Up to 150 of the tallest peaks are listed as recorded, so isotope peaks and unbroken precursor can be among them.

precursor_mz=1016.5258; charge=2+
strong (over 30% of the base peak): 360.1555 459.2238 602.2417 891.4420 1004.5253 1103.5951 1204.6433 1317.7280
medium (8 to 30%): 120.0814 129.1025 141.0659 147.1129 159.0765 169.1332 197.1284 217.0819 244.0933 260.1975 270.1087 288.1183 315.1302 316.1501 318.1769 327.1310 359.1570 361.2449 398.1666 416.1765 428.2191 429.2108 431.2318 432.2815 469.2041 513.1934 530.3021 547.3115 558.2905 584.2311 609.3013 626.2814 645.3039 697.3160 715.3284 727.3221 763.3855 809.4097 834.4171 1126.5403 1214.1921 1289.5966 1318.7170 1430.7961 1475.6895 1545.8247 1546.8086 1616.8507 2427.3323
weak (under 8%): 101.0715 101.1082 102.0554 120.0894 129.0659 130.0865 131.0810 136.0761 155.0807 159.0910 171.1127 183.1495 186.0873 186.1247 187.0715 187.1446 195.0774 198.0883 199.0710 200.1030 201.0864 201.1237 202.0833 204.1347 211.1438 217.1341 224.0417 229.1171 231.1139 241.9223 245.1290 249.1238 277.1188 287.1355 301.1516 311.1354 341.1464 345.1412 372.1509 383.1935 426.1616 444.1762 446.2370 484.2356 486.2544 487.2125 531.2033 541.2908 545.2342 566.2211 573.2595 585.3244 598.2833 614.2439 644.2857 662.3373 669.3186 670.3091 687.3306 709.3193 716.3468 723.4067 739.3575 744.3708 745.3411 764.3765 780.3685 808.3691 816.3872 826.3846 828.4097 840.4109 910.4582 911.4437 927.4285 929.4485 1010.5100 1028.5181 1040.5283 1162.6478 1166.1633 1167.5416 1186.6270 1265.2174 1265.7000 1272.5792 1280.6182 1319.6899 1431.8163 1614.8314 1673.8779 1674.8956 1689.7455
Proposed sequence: ASEAGADIITVLGATDDATIK (prob. 0.99)
Mods: none | Monoisotopic mass: 2031.0372 Da | Mass error: -0.1 ppm | Bond coverage: 19 of 20 | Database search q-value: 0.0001 | Taxon: Bacillus subtilis
Peak labels:
  147.11 y1 +K
  260.20 y2 +I
  361.24 y3 +T
  432.28 y4 +A
  547.31 y5 +D
  662.34 y6 +D
  763.39 y7 +T
  834.42 y8 +A
  891.44 y9 +G
  1004.53 y10 +L
  1103.60 y11 +V
  1204.64 y12 +T
  1317.73 y13 +I
  1430.80 y14 +I
  1545.82 y15 +D
  1673.88 y17 +GA
  159.08 b2 +AS
  288.12 b3 +E
  359.16 b4 +A
  416.18 b5 +G
  487.21 b6 +A
  602.24 b7 +D
  715.33 b8 +I
  828.41 b9 +I
  929.45 b10 +T
  1028.52 b11 +V
  129.10 y1-H2O
  130.09 y1-NH3
  645.30 y6-NH3
  1186.63 y12-H2O
  141.07 b2-H2O
  270.11 b3-H2O
  341.15 b4-H2O
  398.17 b5-H2O
  469.20 b6-H2O
  584.23 b7-H2O
  697.32 b8-H2O
  911.44 b10-H2O
  1010.51 b11-H2O
  131.08 a2
  687.33 a8
  101.07 AG-CO internal
  129.07 AG internal
  171.11 LG internal
  187.07 AD internal
  199.07 SE-H2O internal
  200.10 AGA internal
  201.09 EA internal
  201.12 TV internal
  217.08 SE internal
  229.12 DI internal
  244.09 GAD internal
  315.13 AGAD internal
  345.14 SEAG internal
  101.11 immonium K
  102.06 immonium E
  1674.90 y17+i

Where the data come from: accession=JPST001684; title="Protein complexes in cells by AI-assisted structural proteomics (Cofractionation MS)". The sample was taken from Bacillus subtilis subsp. subtilis str. 168. The sample: strain: 168. Peptides were produced with trypsin as the protease. The data come from Q Exactive.